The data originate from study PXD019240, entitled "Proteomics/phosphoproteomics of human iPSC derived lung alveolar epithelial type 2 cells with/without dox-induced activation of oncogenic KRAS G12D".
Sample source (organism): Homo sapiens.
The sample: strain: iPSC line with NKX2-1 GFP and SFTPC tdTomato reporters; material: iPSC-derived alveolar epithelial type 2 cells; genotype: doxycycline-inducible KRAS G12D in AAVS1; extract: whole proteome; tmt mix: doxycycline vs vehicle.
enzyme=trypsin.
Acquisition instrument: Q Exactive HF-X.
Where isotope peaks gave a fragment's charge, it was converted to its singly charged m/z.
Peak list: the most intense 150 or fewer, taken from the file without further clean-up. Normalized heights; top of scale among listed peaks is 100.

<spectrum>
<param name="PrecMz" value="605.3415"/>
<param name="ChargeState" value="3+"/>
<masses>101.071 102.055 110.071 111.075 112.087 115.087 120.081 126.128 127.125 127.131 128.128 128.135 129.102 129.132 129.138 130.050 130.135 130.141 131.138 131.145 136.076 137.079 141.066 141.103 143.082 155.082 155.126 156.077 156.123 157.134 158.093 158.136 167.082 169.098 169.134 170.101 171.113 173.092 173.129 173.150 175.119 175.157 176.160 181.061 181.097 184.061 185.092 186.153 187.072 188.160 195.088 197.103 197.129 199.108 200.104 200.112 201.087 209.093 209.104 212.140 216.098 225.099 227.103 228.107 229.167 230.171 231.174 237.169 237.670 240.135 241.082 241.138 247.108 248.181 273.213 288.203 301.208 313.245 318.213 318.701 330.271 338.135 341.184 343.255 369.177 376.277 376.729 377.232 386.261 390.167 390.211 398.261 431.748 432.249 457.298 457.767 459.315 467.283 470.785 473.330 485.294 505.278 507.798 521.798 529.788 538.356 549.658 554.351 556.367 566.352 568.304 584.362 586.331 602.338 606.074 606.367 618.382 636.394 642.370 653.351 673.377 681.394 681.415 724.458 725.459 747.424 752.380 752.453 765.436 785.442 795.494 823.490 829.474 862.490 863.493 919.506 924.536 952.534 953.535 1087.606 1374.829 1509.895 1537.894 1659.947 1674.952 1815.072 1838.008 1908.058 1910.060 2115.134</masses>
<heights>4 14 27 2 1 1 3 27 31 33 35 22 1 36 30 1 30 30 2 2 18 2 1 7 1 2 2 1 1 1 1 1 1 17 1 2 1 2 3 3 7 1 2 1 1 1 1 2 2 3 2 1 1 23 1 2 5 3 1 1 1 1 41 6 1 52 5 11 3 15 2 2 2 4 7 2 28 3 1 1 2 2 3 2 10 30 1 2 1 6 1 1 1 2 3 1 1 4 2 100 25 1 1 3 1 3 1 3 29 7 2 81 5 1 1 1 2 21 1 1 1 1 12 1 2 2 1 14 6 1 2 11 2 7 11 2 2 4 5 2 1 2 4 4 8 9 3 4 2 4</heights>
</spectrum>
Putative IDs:
1) [TMT6plex]-APSVPAAEPEYPK[TMT6plex] - 99%
Formula: C78[13C]8H134N16[15N]2O24; Explained intensity: 82%; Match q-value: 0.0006; Protein: Adenylate kinase 2, mitochondrial (AK2, P54819); Protein positions: 2-14; Organism: Homo sapiens; Precursor neutral mass: 1813.003 Da
Ions assigned: 376.277 y1, 473.330 y2, 237.169 y2 2+, 636.394 y3, 318.701 y3 2+, 765.436 y4, 862.490 y5, 431.748 y5 2+, 505.278 y12 3+, 301.208 b1, 398.261 b2, 485.294 b3, 584.362 b4, 681.415 b5, 752.453 b6, 823.490 b7, 952.534 b8, 618.382 y3-H2O, 747.424 y4-H2O, 467.283 b3-H2O, 566.352 b4-H2O, 273.213 a1, 457.298 a3, 556.367 a4, 724.458 a6, 795.494 a7, 924.536 a8, 115.087 int. AA-CO, 141.103 int. PA-CO, 143.082 int. AA, 167.082 int. PS-H2O, 169.098 int. PA, 169.134 int. VP-CO, 173.092 int. AE-CO, 185.092 int. PS, 197.129 int. VP, 199.108 int. EP-CO, 201.087 int. AE, 209.093 int. EP-H2O, 227.103 int. EP, 240.135 int. PAA, 369.177 int. PAAE, 390.167 int. PEY, 102.055 E immonium, 136.076 Y immonium, 230.171 whole tag, 126.128 tag reporter, 127.125 tag reporter, 127.131 tag reporter, 128.128 tag reporter, 128.135 tag reporter, 129.132 tag reporter, 129.138 tag reporter, 130.135 tag reporter, 130.141 tag reporter, 131.138 tag reporter, 131.145 tag reporter, 137.079 Y immonium isotope, 170.101 int. PA isotope, 200.112 int. EP-CO isotope, 228.107 int. EP isotope, 231.174 whole tag isotope, 237.670 y2 2+ isotope, 241.138 int. PAA isotope, 953.535 b8 isotope